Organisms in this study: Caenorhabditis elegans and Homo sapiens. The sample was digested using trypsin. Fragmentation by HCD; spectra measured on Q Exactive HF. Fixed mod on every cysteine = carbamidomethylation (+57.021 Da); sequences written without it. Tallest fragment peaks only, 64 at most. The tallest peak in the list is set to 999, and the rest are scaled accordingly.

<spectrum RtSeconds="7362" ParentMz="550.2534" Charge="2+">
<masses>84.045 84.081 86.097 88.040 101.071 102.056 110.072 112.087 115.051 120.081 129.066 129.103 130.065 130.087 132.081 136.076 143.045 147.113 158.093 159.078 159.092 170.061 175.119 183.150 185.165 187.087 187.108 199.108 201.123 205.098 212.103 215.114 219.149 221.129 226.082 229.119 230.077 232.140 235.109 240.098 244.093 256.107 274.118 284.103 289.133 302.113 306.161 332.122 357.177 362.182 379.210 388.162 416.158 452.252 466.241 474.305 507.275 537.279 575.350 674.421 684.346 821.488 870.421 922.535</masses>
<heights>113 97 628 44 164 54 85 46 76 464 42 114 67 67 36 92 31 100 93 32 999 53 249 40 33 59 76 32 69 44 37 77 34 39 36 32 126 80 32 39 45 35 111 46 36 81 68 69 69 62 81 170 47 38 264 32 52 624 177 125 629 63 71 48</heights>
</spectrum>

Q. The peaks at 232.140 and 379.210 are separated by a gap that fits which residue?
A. The match is phenylalanine (F): gap 147.070, residue mass 147.068.

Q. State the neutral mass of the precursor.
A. Taking the proton mass 1.00728 off the m/z and then multiplying by 2 gives 1098.492 Da.

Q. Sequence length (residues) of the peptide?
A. 10 amino acid residues.

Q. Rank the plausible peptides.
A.
* GGDWFASFGR | 0.99

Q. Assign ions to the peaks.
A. 159.092 W immonium, 684.346 y6, 537.279 y5, 120.081 F immonium, 466.241 y4, 175.119 y1, 388.162 a4, 230.077 b3, 274.118 int DW-CO, 158.093 y1-NH3, 302.113 int DW, 379.210 y3, 232.140 y2, 215.114 y2-NH3, 115.051 b2, 870.421 y7, 362.182 y3-NH3, 416.158 b4, 112.087 R-NH3 immonium, 205.098 int FG, 88.040 D immonium, 159.078 int AS, 235.109 int SF

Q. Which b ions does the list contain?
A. b2, b3 and b4.

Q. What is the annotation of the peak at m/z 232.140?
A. The peak at m/z 232.140 is the ion y2, which here means the last 2 residues (GR), charge 1+.

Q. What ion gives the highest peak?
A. The identity of the m/z 159.092 peak is W immonium: the immonium ion of tryptophan.